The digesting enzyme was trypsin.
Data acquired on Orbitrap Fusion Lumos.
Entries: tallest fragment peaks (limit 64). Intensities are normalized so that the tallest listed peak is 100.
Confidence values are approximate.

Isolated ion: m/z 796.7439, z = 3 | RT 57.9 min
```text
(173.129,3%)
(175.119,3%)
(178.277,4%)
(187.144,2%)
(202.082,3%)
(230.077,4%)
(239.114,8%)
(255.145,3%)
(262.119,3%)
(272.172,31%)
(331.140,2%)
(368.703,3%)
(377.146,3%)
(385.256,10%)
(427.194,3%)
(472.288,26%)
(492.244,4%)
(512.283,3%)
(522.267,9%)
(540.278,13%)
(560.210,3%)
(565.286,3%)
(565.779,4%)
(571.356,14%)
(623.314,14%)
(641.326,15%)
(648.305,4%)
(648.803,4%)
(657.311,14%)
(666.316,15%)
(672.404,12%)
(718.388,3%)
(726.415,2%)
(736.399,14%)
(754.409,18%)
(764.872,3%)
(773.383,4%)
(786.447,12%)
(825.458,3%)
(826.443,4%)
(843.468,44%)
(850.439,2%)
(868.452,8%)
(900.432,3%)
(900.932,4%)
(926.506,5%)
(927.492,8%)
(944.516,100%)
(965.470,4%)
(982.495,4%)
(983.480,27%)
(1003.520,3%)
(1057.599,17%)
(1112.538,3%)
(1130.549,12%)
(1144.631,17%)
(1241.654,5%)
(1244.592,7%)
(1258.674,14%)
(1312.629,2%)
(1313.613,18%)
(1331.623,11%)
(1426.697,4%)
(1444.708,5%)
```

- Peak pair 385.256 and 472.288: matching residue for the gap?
  Here the gap is 87.032, a match for serine (S) with its residue mass of 87.032.

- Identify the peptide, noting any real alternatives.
  HTTSITINN[+0.9840]FNSITGNTVSLPR (confidence 98%)

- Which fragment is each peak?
  y1: 175.119
y2: 272.172
y3: 385.256
y4: 472.288
y5: 571.356
y6: 672.404
y7: 786.447
y8: 843.468
y9: 944.516
y10: 1057.599
y11: 1144.631
y12: 1258.674
b2: 239.114
b4: 427.194
b5: 540.278
b6: 641.326
b7: 754.409
b8: 868.452
b9: 983.480
b9++: 492.244
b10: 1130.549
b10++: 565.779
b11: 1244.592
b12: 1331.623
b12++: 666.316
b13: 1444.708
b14++: 773.383
y2-NH3: 255.145
y8-H2O: 825.458
y8-NH3: 826.443
y9-H2O: 926.506
y9-NH3: 927.492
y12-NH3: 1241.654
b5-H2O: 522.267
b6-H2O: 623.314
b7-H2O: 736.399
b7-H2O++: 368.703
b8-H2O: 850.439
b9-H2O: 965.470
b10-H2O: 1112.538
b12-H2O: 1313.613
b12-H2O++: 657.311
b13-H2O: 1426.697
b14-NH3++: 764.872
b17-H2O++: 900.432
b17-NH3++: 900.932
a5: 512.283
a7: 726.415
NS internal: 202.082
NN[+0.9840] internal: 230.077
FN internal: 262.119
NN[+0.9840]F internal: 377.146

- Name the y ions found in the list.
  y1, y2, y3, y4, y5, y6, y7, y8, y9, y10, y11 and y12.

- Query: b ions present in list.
  b2, b4, b5, b6, b7, b8, b9, b10, b11, b12, b13 and b14.

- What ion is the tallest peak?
  For m/z 944.516, the assignment is y9: the last 9 residues (TGNTVSLPR), charge 1+.